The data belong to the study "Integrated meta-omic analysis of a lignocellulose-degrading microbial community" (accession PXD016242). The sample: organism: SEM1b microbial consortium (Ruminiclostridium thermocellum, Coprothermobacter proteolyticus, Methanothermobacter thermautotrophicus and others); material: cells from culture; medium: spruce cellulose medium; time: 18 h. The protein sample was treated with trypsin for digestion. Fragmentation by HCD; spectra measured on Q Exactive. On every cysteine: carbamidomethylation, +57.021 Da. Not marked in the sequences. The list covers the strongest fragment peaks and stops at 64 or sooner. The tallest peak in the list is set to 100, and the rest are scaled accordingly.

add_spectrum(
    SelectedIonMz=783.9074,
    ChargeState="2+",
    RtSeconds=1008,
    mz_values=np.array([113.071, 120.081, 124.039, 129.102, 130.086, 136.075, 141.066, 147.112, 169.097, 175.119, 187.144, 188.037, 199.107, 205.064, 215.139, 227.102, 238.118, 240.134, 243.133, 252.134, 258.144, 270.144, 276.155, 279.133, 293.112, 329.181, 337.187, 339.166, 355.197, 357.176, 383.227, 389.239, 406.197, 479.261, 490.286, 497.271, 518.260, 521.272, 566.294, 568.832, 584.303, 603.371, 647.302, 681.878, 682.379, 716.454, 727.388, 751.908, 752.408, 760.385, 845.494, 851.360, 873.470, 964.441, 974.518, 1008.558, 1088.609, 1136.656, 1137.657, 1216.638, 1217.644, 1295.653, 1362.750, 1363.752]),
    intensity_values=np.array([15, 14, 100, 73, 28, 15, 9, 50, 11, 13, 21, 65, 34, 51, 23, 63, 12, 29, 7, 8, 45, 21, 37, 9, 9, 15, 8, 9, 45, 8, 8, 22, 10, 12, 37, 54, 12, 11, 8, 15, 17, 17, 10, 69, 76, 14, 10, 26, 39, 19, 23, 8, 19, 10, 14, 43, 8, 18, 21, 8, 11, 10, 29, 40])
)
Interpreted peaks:
y1 +K: 147.112
y2 +E: 276.155
y3 +L: 389.239
y4 +T: 490.286
y5 +I: 603.371
y6 +I: 716.454
y7 +E: 845.494
y8 +Y: 1008.558
y9 +K: 1136.656
y9++: 568.832
y11 +PE: 1362.750
y11++: 681.878
b2 +GM[Oxidation]: 205.064
b7: 851.360
b8 +I: 964.441
y1-H2O: 129.102
y1-NH3: 130.086
y2-H2O: 258.144
b2-CH4SO: 141.066
b3-CH4SO: 238.118
precursor-CH4SO++: 751.908
int(PEK-H2O): 337.187
int(PEK): 355.197
int(YEI): 406.197
int(PEKY): 518.260
int(PEKYE): 647.302
int(PEKYEI): 760.385
Imm-Y: 136.075
y11++ isotope: 682.379
precursor-CH4SO++ isotope: 752.408
y9 isotope: 1137.657
y11 isotope: 1363.752
Potential peptides:
- GM[Oxidation]PEKYEIITLEK, very strong, 99%
Molecular formula: C70H115N15O23S
Theoretical neutral mass: 1565.8011 Da
Error: -0.5 ppm
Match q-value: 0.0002
Neutral mass: 1565.800 Da
Stretches of unproven order: G1-M2, P3-E4